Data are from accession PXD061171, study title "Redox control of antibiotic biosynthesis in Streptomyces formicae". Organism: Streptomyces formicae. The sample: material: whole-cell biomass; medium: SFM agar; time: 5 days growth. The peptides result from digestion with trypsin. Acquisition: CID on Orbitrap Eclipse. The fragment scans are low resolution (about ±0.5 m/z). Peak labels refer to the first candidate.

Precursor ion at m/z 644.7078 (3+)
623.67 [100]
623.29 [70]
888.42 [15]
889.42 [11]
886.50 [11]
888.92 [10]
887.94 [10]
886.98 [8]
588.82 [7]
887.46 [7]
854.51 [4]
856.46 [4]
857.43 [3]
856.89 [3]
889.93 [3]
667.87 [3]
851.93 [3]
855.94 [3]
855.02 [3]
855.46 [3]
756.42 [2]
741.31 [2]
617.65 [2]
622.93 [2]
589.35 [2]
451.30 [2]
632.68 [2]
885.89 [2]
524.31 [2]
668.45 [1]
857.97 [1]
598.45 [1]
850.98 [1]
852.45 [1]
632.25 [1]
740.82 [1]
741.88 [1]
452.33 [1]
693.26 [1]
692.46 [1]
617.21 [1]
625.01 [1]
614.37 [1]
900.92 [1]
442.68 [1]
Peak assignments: 756.42 -> y4 | 588.82 -> b4^2 | 667.87 -> b6^2 | 623.67 -> b5-18^2
Peptide call: (+304.21)-FK(+304.21)YESAM(+15.99)K(+304.21)
Confidence: very strong, 99%
Elemental formula: C70[13C]21H145N13[15N]6O23S | Calculated mass: 1931.1008 Da | Bonds covered: 2 of 7 | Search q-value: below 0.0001 | Protein: Translation initiation factor IF-3 (infC, A0ABY3WPP9) | Residues: 93-100 | Organism: Streptomyces formicae | Neutral mass: 1931.102 Da | Residues whose order the peaks leave open: F1-E4, S5-A6, M7-K8